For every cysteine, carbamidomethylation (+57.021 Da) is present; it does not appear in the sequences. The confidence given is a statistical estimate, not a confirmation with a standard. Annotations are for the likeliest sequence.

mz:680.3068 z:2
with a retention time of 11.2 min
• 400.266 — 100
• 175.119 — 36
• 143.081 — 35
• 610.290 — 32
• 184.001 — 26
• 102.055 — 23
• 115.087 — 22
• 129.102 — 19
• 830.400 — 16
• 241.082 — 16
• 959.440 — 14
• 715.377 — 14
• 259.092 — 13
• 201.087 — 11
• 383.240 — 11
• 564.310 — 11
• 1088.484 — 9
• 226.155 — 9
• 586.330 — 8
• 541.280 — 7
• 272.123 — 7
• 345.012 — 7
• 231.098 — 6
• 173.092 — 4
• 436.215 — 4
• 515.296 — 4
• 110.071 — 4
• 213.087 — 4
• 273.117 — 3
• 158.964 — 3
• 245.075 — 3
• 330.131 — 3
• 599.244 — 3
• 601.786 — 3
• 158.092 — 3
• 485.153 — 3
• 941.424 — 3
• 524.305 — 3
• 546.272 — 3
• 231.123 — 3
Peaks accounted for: E immonium at 102.055; a2 at 115.087; b2 at 143.081; y1-NH3 at 158.092; internal AE-CO at 173.092; y1 at 175.119; internal AE at 201.087; internal DP at 213.087; internal PK at 226.155; internal EE-CO at 231.098; internal EE-H2O at 241.082; internal ED at 245.075; internal EE at 259.092; b3 at 272.123; internal AEE at 330.131; y3-NH3 at 383.240; y3 at 400.266; y4 at 515.296; y5 at 586.330; y6 at 715.377; y7 at 830.400; y8-H2O at 941.424; y8 at 959.440; y9 at 1088.484
Ranked matches:
- AAEEEDEADPKR (99%)
Formula: C54H86N16O25; Theoretical neutral mass: 1358.5950 Da; Error: +3.0 ppm; Backbone bonds with an ion: 9 of 11; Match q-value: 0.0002; Protein match: Parathymosin (PTMS, P20962); Protein's organism: Homo sapiens; Neutral mass: 1358.599 Da

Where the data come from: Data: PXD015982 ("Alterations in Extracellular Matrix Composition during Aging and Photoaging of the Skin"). Source organism: Homo sapiens. The sample: material: skin, forearm (sun-exposed); extract: cellular fraction (NaCl/CHAPS). Proteins were digested with trypsin. Instrument | LTQ Orbitrap Velos.